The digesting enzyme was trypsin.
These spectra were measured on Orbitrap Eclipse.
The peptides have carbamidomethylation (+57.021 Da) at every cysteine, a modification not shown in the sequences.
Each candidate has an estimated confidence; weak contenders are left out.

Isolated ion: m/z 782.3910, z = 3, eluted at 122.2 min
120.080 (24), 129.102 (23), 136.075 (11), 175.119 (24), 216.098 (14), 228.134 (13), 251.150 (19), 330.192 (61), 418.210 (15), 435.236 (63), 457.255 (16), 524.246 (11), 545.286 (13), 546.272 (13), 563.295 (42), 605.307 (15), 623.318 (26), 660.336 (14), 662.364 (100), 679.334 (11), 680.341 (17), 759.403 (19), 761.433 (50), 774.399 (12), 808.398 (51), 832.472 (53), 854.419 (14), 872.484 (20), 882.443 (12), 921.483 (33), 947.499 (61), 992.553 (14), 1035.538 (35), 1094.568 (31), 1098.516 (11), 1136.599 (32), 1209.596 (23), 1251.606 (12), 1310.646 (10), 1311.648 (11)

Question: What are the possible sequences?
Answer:
1. LHDGTVGQLNTDFDAVVQPYR, 99%

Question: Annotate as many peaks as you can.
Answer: y(5) = 662.364, y(3) = 435.236, y(8) = 947.499, y(7) = 832.472, b(8) = 808.398, y(6) = 761.433, y(4) = 563.295, b(10) = 1035.538, b(9) = 921.483, y(9) = 1094.568, b(6) = 623.318, y(1) = 175.119, F immonium = 120.080, y(10) = 1209.596, b(2) = 251.150, b(7) = 680.341, y(3)-NH3 = 418.210, y(10)^2+ = 605.307, int. NT = 216.098, y(4)-H2O = 545.286, y(4)-NH3 = 546.272, int. LN = 228.134, b(12) = 1251.606, y(11) iso1 = 1311.648, Y immonium = 136.075, b(5) = 524.246, y(11) = 1310.646
Another precursor seems to contribute: LDSITYLVLDDAAR (2+), giving y(6) = 660.336, y(7) = 759.403, y(8) = 872.484, y(10) = 1136.599